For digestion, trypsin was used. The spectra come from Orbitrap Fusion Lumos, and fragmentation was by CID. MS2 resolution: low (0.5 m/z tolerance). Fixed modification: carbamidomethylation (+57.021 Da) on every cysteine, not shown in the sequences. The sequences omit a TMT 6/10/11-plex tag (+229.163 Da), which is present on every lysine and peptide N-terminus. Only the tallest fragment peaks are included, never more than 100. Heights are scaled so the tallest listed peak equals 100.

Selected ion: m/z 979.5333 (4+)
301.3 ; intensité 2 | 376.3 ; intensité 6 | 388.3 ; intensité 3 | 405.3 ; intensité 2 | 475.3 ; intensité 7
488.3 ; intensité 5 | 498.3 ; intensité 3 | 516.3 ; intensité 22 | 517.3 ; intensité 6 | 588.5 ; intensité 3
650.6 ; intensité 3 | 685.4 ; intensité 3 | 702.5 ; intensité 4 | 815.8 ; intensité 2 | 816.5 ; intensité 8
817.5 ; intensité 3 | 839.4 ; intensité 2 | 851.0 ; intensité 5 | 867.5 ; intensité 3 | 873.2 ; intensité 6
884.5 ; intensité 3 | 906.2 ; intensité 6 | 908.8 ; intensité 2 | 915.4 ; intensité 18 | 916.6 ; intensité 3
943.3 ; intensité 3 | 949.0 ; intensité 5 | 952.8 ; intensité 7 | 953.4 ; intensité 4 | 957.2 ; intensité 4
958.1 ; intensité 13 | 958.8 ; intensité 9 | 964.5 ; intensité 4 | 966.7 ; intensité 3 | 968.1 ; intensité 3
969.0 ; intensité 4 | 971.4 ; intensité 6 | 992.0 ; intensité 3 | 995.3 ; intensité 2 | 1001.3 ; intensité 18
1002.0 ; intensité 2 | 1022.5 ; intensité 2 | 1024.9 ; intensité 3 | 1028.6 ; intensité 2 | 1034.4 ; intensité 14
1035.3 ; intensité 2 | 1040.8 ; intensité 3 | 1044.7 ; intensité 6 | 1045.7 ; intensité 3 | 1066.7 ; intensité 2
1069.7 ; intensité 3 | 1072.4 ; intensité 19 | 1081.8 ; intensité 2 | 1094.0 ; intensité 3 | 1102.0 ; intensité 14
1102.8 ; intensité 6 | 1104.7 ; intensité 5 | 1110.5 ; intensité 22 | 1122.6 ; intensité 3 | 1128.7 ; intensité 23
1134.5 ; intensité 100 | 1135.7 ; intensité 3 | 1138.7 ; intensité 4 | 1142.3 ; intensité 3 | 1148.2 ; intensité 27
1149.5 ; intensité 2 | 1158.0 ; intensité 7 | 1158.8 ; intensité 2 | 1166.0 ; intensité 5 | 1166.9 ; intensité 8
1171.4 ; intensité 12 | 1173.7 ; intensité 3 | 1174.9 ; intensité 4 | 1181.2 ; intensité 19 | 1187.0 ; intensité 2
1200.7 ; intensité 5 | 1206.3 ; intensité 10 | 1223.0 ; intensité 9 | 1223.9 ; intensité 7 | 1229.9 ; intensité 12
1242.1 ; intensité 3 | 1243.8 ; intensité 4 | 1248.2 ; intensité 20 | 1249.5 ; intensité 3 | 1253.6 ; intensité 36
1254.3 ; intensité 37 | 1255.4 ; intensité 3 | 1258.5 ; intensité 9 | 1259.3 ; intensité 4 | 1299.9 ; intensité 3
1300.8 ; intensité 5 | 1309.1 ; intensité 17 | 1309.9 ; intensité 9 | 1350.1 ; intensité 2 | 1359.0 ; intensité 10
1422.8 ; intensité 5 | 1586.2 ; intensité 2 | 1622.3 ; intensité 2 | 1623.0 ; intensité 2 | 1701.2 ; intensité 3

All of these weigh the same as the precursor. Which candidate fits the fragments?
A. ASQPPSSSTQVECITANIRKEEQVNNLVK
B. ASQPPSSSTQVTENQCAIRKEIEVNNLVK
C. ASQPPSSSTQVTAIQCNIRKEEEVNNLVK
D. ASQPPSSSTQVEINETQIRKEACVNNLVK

Answer: C
Match counts for b and y ions: 27 for A, 29 for B, 34 for C and 25 for D.

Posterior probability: 99%
Peak annotations:
301.3  b1
376.3  y1
388.3  b2
475.3  y2
488.3  a3
498.3  b3-H2O
516.3  b3
517.3  b3 isotope
588.5  y3
702.5  y4
816.5  y5
817.5  y5 isotope
884.5  b7
915.4  y6
953.4  b8-H2O
958.1  b22+++
971.4  b8
1034.4  y23-H2O+++ or b24+++
1044.7  y7
1045.7  y7 isotope
1072.4  b9
1102.0  y14++ or y25+++
1128.7  b19++
1173.7  y8
1200.7  b10
1223.0  y16++
1258.5  y17++
1309.1  y18++